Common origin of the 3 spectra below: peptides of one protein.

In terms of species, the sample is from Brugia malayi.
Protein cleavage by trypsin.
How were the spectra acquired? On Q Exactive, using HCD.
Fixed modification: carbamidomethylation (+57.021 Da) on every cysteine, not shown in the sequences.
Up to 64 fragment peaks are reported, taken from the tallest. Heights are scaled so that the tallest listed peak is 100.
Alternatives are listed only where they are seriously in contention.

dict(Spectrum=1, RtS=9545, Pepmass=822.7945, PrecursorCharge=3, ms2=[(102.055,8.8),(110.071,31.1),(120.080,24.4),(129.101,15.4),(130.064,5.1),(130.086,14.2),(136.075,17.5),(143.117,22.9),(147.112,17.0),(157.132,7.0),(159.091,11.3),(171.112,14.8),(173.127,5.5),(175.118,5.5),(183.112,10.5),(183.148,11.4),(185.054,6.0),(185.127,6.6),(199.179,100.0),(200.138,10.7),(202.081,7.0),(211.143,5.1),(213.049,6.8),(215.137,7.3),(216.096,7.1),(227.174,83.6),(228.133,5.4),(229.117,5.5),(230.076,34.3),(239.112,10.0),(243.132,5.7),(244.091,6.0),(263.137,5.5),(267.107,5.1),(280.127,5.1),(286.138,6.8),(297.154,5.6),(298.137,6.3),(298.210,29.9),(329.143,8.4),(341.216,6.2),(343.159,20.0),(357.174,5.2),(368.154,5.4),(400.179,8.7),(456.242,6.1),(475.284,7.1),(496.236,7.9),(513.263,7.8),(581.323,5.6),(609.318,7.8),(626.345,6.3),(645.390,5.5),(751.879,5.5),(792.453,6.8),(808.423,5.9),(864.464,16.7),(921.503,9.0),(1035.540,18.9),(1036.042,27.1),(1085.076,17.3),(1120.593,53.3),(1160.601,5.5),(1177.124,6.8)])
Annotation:
y1+ +K	147.112
y4+ +NTL	475.284
y6+ +AV	645.390
y7+ +F	792.453
y8+ +E	921.503
y15++	864.464
y18++ +DNI	1035.540
y19++ +V	1085.076
y20++ +A	1120.593
y21++ +L	1177.124
b2+ +IL	227.174
b3+ +A	298.210
b6+ +VDN	626.345
y1-H2O+	129.101
y1-NH3+	130.086
b6-NH3+	609.318
a2+	199.179
AV-CO internal	143.117
LA-CO internal	157.132
AV internal	171.112
LA internal	185.127
NI-CO internal	200.138
DN-CO internal	202.081
TL internal	215.137
NT internal	216.096
NI internal	228.133
DN internal	230.076
TH internal	239.112
LE internal	243.132
EN internal	244.091
HE internal	267.107
AVD internal	286.138
VDN internal	329.143
NII internal	341.216
DNI internal	343.159
LEN internal	357.174
THE internal	368.154
AVDN internal	400.179
DNII internal	456.242
immonium E	102.055
immonium H	110.071
immonium F	120.080
y18++ 13C	1036.042
Plausible peptides:
* ILAVDNIILENVTHEFAVNTLK (firm, 99%)

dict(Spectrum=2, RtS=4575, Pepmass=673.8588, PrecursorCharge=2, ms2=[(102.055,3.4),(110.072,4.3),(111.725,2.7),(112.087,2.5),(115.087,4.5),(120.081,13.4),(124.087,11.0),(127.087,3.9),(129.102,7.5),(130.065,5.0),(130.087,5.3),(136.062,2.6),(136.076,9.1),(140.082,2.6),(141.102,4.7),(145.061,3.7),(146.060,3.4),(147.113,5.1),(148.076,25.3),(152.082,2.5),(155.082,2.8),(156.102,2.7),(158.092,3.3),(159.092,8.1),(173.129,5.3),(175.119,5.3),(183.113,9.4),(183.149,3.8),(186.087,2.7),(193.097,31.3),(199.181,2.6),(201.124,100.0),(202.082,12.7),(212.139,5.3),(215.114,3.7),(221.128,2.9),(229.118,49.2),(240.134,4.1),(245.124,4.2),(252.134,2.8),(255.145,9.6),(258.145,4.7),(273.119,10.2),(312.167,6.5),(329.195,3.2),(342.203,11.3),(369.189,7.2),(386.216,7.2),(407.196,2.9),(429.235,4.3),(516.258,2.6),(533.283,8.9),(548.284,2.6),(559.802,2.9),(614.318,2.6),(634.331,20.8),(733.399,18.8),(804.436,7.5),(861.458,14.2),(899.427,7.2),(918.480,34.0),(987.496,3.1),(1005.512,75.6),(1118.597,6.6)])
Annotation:
y1+ +R	175.119
y3+ +GP	329.195
y4+ +G	386.216
y5+ +F	533.283
y6+ +T	634.331
y7+ +V	733.399
y8+ +A	804.436
y9+ +G	861.458
y10+ +G	918.480
y11+ +S	1005.512
y12+ +I	1118.597
y12++	559.802
b2+ +DL	229.118
b3+ +I	342.203
b4+ +S	429.235
b7+ +GGA	614.318
y1-NH3+	158.092
y2-NH3+	255.145
y3-NH3+	312.167
y4-NH3+	369.189
y5-NH3+	516.258
y11-H2O+	987.496
a2+	201.124
GP-CO internal	127.087
SG internal	145.061
GP internal	155.082
GGA internal	186.087
SGG internal	202.082
ISG-H2O internal	240.134
ISG internal	258.145
SGGA internal	273.119
immonium R-NH3	112.087
immonium F	120.081
Plausible peptides:
* DLISGGAVTFGGPR (firm, 99%)

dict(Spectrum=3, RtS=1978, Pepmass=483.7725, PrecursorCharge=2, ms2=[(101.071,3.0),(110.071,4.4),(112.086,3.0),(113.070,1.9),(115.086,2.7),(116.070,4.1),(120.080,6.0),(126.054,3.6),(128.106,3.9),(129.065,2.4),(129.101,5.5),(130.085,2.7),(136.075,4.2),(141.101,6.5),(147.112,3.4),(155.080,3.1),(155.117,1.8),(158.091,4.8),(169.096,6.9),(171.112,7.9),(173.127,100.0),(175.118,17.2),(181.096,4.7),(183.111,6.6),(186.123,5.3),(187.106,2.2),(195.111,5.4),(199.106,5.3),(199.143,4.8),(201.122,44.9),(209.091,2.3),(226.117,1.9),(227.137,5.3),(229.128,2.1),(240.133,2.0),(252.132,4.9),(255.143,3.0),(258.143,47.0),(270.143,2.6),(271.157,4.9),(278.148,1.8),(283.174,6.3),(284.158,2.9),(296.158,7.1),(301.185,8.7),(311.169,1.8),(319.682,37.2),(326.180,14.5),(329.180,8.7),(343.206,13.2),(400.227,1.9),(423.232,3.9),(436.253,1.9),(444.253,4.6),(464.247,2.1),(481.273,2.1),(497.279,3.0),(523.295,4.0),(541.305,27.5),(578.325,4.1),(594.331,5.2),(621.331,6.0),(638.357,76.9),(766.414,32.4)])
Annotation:
y1+ +R	175.118
y3+ +PA	343.206
y4+ +T	444.253
y5+ +P	541.305
y5++	271.157
y6+ +P	638.357
y6++	319.682
y8+ +GA	766.414
b2+ +SL	201.122
b3+ +G	258.143
b4+ +A	329.180
y1-NH3+	158.091
y2-NH3+	229.128
y3-NH3+	326.180
y5-H2O+	523.295
y6-NH3+	621.331
b2-H2O+	183.111
b3-H2O+	240.133
b4-H2O+	311.169
a2+	173.127
a4+	301.185
GA-CO internal	101.071
GA internal	129.065
AP-CO internal	141.101
AP internal	169.096
LG internal	171.112
PT-H2O internal	181.096
PP internal	195.111
PT internal	199.106
GAP internal	226.117
TPA-H2O internal	252.132
TPA internal	270.143
PPT-H2O internal	278.148
PPT internal	296.158
PPTPA internal	464.247
immonium R-NH3	112.086
Plausible peptides:
* SLGAPPTPAR (firm, 99%)

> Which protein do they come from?
BMA-DLG-1 (Bma-dlg-1, A0A0I9N4K6).

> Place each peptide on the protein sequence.
ILAVDNIILENVTHEFAVNTLK (376-397), SLGAPPTPAR (426-435), DLISGGAVTFGGPR (562-575).

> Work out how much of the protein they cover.
In residues: 46 of 910, or 5%.